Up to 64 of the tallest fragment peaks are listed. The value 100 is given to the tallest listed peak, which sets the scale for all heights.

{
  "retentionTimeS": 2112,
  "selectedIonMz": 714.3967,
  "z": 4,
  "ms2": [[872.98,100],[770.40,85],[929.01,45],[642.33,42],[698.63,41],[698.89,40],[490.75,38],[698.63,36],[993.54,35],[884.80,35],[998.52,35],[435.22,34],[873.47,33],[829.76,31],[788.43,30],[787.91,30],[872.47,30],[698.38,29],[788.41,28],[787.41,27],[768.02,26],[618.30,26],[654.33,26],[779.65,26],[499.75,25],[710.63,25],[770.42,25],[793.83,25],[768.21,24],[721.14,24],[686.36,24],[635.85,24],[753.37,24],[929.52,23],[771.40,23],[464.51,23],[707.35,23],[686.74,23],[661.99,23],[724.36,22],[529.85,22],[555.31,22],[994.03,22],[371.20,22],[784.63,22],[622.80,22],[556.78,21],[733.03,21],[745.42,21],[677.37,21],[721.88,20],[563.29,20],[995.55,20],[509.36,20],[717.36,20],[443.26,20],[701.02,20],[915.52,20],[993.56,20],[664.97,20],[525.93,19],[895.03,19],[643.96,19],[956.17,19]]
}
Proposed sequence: LKEIKNGRLAM[Oxidation]TAMLGLEVQSHITGK
Match confidence: 0.50
Other contenders: LKEIKNGRLAM[Oxidation]TAMLGLEVQSHLTGK (prob. 0.50)
The I/L forms fit the peaks equally well.
Identified fragments for the leading candidate:
mz,ion
555.31,y5
642.33,y6
770.40,y7
435.22,y8^2
998.52,y9
371.20,b3
635.85,b11^2
721.88,b13^2
787.91,b14^2
872.98,b16^2
929.01,b17^2
993.54,b18^2
884.80,b24^3

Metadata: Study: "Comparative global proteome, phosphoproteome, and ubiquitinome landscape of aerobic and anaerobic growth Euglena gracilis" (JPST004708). The biological material was derived from Euglena gracilis. Experimental condition: strain: NIES-48; material: cells; treatment: aerobic; medium: nitrogen-free modified Cramer-Myers medium pH 3.5; extract: K-epsilon-GG ubiquitin remnant peptide enrichment; method: timsTOF HT, 60 min gradient, DDA. The sample was digested using trypsin. Fragment tolerance: 0.5 m/z.